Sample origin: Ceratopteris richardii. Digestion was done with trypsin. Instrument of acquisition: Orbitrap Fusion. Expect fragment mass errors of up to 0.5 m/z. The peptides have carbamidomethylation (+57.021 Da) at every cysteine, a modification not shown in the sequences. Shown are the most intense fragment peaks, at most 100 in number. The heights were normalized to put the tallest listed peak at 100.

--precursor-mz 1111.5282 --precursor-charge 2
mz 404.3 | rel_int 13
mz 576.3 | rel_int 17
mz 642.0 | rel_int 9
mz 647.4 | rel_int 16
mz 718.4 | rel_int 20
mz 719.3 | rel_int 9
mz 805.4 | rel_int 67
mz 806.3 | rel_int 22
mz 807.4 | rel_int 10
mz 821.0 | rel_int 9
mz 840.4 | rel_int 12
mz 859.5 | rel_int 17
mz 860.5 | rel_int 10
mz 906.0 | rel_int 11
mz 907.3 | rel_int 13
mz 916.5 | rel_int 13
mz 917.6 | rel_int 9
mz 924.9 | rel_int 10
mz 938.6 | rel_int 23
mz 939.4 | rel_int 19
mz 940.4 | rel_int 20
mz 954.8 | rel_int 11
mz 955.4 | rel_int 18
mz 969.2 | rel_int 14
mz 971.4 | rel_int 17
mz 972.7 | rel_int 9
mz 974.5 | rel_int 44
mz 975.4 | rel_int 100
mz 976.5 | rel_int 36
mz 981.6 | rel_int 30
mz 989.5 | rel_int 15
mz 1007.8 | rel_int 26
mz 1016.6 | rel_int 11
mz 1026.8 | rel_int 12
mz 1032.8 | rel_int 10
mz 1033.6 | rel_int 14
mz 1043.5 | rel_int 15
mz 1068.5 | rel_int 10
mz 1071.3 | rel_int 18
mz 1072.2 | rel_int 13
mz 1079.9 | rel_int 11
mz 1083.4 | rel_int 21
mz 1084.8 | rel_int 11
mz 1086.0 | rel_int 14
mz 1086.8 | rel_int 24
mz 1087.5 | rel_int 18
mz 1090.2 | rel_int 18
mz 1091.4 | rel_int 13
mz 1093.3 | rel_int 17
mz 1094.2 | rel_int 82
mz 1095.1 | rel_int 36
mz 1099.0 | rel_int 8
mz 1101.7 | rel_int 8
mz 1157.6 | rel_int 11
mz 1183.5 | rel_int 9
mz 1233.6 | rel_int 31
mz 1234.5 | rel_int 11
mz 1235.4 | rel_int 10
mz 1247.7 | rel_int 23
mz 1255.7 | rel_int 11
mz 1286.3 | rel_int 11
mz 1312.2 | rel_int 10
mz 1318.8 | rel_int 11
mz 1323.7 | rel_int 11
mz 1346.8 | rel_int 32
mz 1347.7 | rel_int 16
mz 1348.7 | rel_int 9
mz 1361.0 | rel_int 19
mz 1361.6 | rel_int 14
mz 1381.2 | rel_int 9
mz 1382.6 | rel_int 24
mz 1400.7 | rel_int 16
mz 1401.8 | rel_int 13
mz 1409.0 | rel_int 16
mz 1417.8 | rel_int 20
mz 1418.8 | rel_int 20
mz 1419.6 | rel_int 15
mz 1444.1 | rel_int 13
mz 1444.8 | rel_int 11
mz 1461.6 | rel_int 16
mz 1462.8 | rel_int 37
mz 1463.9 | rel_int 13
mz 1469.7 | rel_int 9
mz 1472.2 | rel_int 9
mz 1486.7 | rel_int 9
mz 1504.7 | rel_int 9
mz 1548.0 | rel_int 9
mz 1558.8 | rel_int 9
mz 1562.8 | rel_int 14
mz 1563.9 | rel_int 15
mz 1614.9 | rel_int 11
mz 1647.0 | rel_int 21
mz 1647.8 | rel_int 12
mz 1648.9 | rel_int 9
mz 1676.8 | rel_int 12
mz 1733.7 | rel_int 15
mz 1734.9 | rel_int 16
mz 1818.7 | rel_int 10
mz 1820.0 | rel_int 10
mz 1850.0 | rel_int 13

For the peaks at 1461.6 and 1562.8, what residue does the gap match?
It works out to 101.2, which fits threonine (T) (residue mass 101.0).

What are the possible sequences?
IFLDGNTDLEEGLSAAGDGAEK, probability 99%

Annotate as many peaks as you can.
[(404.3, "y(4)"), (576.3, "y(6)"), (647.4, "y(7)"), (718.4, "y(8)"), (719.3, "y(8)+i"), (805.4, "y(9)"), (806.3, "y(9)+i"), (859.5, "b(8)-NH3"), (860.5, "b(8)-NH3+i"), (924.9, "y(19)^2"), (975.4, "y(11)"), (976.5, "y(11)+i"), (981.6, "y(20)^2"), (989.5, "b(9)"), (1101.7, "b(10)-NH3"), (1233.6, "y(13)"), (1234.5, "y(13)+i"), (1247.7, "b(11)"), (1346.8, "y(14)"), (1347.7, "y(14)+i"), (1400.7, "b(13)-NH3"), (1401.8, "b(13)-NH3+i"), (1417.8, "b(13)"), (1418.8, "b(13)+i"), (1461.6, "y(15)"), (1504.7, "b(14)"), (1558.8, "b(15)-NH3"), (1562.8, "y(16)"), (1563.9, "y(16)+i"), (1647.0, "b(16)"), (1647.8, "b(16)+i"), (1676.8, "y(17)"), (1733.7, "y(18)"), (1734.9, "y(18)+i"), (1818.7, "b(18)")]

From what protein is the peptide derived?
Uncharacterized protein (KP509_02G069000, A0A8T2V6X2), residues 603 to 624.

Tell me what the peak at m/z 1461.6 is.
That's y(15) at m/z 1461.6, in other words the last 15 residues (DLEEGLSAAGDGAEK), charge 1+.

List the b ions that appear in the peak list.
b9, b11, b13, b14, b16 and b18.

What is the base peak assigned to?
Ion: y(11). m/z: 975.4. Corresponds to the last 11 residues (GLSAAGDGAEK), charge 1+.